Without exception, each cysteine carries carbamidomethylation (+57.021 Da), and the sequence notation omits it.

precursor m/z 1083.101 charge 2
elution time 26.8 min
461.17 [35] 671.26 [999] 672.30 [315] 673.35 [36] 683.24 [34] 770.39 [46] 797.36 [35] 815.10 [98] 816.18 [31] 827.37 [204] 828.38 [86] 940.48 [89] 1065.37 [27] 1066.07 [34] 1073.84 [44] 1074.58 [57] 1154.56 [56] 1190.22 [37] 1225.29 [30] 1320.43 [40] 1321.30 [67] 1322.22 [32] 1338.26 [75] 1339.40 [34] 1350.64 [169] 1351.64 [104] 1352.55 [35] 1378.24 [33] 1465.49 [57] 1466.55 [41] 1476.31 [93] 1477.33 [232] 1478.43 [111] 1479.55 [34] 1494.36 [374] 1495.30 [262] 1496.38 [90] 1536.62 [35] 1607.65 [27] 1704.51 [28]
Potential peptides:
1. QTNLTAADPVTLLGVPIGTQR (99%)
Mods: none
Formula: C94H161N27O31
Calculated monoisotopic mass: 2164.1852 Da
Intensity explained: 71%
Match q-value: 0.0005
Measured neutral mass: 2164.187 Da
Annotation:
m/z 461.17: y4
m/z 671.26: y6
m/z 770.39: y7
m/z 827.37: y8
m/z 940.48: y9
m/z 1154.56: y11
m/z 1350.64: y13
m/z 1536.62: y15
m/z 1607.65: y16
m/z 815.10: b8
m/z 1494.36: b15
m/z 683.24: b7-NH3
m/z 797.36: b8-H2O
m/z 1320.43: b13-H2O
m/z 672.30: y6 isotope
m/z 816.18: b8 isotope
m/z 828.38: y8 isotope
m/z 1351.64: y13 isotope
m/z 1495.30: b15 isotope

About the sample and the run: Microbial isolates from water of two industrial radionuclide storage pools were cultured and identified by tandem mass spectrometry proteotyping (phylopeptidomics). Each isolate proteome was analysed to determine its taxonomy, with no experimental comparison between conditions. Cell pellets lysed in LDS buffer with bead-beating, short SDS-PAGE migration, in-gel trypsin digestion, nanoLC C18 gradient, LTQ-Orbitrap XL MS/MS. For digestion, trypsin was used. Fragment masses are of low resolution, good to about 0.5 m/z.